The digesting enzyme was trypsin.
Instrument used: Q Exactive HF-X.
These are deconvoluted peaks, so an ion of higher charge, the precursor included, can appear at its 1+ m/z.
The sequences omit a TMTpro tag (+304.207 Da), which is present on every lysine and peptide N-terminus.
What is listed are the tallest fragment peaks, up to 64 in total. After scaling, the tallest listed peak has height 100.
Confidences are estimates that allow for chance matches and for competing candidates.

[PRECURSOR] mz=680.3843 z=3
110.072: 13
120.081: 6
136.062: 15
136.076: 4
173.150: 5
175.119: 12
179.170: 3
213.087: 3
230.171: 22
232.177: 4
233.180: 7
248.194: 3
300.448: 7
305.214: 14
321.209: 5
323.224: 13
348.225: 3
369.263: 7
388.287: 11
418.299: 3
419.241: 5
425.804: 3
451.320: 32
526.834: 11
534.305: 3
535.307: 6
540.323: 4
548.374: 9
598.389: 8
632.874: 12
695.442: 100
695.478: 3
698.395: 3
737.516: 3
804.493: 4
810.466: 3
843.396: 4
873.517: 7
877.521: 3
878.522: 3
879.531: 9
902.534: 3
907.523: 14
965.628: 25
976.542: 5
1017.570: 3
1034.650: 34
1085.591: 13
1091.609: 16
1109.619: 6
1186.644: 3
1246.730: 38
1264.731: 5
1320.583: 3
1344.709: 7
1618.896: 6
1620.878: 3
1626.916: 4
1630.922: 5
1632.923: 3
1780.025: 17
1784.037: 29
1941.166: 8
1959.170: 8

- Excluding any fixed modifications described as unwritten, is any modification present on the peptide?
  Yes, modified as follows: phosphorylation on S4.

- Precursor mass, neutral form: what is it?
  Mass (neutral) 2038.131 Da, computed as (m/z − 1.00728) × 3.

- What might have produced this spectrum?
  KLDS[Phospho]PDPFK
How sure: near certain

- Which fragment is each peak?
  imm. F (120.081), int PD (213.087), tag ion (305.214), y3(2+) (348.225), b1(2+) (369.263), b2(2+) (425.804), y1 (451.320), y2 (598.389), y3 (695.442), b1 (737.516), y4 (810.466), y5 (907.523), b3 (965.628), y6-H3PO4 (976.542), b4-H3PO4 (1034.650), b6-H3PO4 (1246.730), b6 (1344.709)

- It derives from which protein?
  Epidermal growth factor receptor substrate 15 (EPS15, P42566), residues 793 to 801.

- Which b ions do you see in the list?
  b1, b2, b3 and b6.

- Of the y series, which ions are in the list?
  y1, y2, y3, y4 and y5.